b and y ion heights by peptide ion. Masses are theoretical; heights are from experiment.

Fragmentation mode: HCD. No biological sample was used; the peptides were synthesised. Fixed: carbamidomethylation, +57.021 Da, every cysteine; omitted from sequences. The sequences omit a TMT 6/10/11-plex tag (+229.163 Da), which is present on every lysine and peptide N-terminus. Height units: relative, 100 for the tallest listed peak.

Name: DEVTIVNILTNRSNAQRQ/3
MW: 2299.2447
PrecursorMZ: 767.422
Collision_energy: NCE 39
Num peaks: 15
147.076 22 y1+
303.178 10 y2+
345.197 56 b1+
474.240 57 b2+
573.308 47 b3+
674.356 100 b4+
703.348 23 y6+
757.413 15 y13++
787.440 95 b5+
864.479 26 y15++
886.508 47 b6+
914.013 24 y16++
978.535 37 y17++
999.544 32 b16++
1000.551 81 b7+

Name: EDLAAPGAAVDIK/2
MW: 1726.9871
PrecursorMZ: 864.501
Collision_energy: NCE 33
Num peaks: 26
359.213 18 b1+
376.276 44 y1+
474.240 79 b2+
489.360 100 y2+
500.305 3 y8++
535.824 1 y9++
587.324 33 b3+
604.387 21 y3+
658.361 72 b4+
703.455 8 y4+
729.398 90 b5+
774.492 9 y5+
826.451 2 b6+
845.529 5 y6+
883.472 4 b7+
902.551 5 y7+
954.509 5 b8+
999.604 56 y8+
1025.547 4 b9+
1070.641 13 y9+
1124.615 3 b10+
1141.678 8 y10+
1239.642 13 b11+
1254.762 7 y11+
1352.726 2 b12+
1369.789 2 y12+

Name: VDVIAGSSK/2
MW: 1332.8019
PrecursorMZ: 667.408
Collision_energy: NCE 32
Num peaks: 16
329.239 33 b1+
376.276 15 y1+
444.266 100 b2+
463.308 14 y2+
543.334 53 b3+
550.340 12 y3+
607.361 44 y4+
656.418 46 b4+
678.398 67 y5+
727.455 27 b5+
784.477 9 b6+
791.482 43 y6+
871.509 8 b7+
890.551 39 y7+
958.541 4 b8+
1005.578 37 y8+

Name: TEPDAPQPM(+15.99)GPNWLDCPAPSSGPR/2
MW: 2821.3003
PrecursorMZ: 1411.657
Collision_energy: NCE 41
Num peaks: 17
175.119 4 y1+
272.172 4 y2+
329.193 9 y3+
331.218 30 b1+
416.225 9 y4+
460.260 55 b2+
557.313 2 b3+
600.310 14 y6+
671.347 5 y7+
672.340 100 b4+
743.377 20 b5+
768.400 20 y8+
840.430 5 b6+
928.431 78 y9+
968.489 10 b7+
1043.458 6 y10+
1156.542 6 y11+

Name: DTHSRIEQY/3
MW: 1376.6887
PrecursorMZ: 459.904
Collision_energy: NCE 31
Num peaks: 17
182.081 33 y1+
292.156 7 b3++
310.140 1 y2+
335.672 3 b4++
345.197 71 b1+
413.722 33 b5++
446.245 30 b2+
466.733 1 y7++
470.264 9 b6++
517.257 3 y8++
534.785 100 b7++
583.304 4 b3+
598.815 50 b8++
670.336 2 b4+
708.367 2 y5+
795.400 15 y6+
1068.564 2 b7+

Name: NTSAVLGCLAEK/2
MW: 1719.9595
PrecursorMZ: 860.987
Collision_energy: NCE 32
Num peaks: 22
344.213 38 b1+
376.276 100 y1+
445.261 26 b2+
505.318 34 y2+
532.293 30 b3+
576.355 32 y3+
603.330 60 b4+
689.440 18 y4+
702.398 93 b5+
815.482 67 b6+
849.470 19 y5+
872.504 19 b7+
906.492 81 y6+
1019.576 76 y7+
1032.535 25 b8+
1118.644 38 y8+
1145.619 16 b9+
1189.681 22 y9+
1216.656 23 b10+
1276.713 27 y10+
1345.698 26 b11+
1377.761 22 y11+

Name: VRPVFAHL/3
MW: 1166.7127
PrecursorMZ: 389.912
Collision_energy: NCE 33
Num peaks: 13
132.102 13 y1+
243.174 8 b2++
269.161 10 y2+
329.239 4 b1+
340.198 2 y3+
341.234 8 b4++
414.768 45 b5++
450.287 100 b6++
485.340 2 b2+
487.266 3 y4+
518.816 13 b7++
828.529 6 b5+
899.566 10 b6+

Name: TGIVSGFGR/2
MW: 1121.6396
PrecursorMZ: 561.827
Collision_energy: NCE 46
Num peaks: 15
175.119 64 y1+
232.140 14 y2+
331.218 20 b1+
379.209 7 y3+
388.239 75 b2+
436.230 16 y4+
501.323 100 b3+
523.262 19 y5+
600.392 34 b4+
622.331 14 y6+
687.424 23 b5+
735.415 4 y7+
744.445 21 b6+
792.436 15 y8+
891.514 1 b7+

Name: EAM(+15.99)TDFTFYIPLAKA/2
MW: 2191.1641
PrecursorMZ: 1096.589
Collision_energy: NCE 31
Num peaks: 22
359.213 16 b1+
430.250 10 b2+
447.313 16 y2+
518.350 17 y3+
577.285 6 b3+
631.434 3 y4+
678.333 3 b4+
728.487 100 y5+
793.360 15 b5+
841.571 16 y6+
940.428 5 b6+
1004.634 11 y7+
1041.476 6 b7+
1052.065 12 b14++
1151.703 9 y8+
1188.544 6 b8+
1252.750 8 y9+
1351.608 13 b9+
1399.819 13 y10+
1464.692 16 b10+
1514.846 5 y11+
1615.893 3 y12+

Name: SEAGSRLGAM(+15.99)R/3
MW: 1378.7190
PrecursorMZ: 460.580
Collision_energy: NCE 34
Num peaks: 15
175.119 61 y1+
317.202 10 b1+
409.222 65 b6++
446.245 100 b2+
450.213 35 y4+
465.764 6 b7++
467.748 75 y9++
494.275 18 b8++
517.282 29 b3+
529.793 79 b9++
532.269 4 y10++
563.297 31 y5+
574.303 35 b4+
603.311 57 b10++
661.335 15 b5+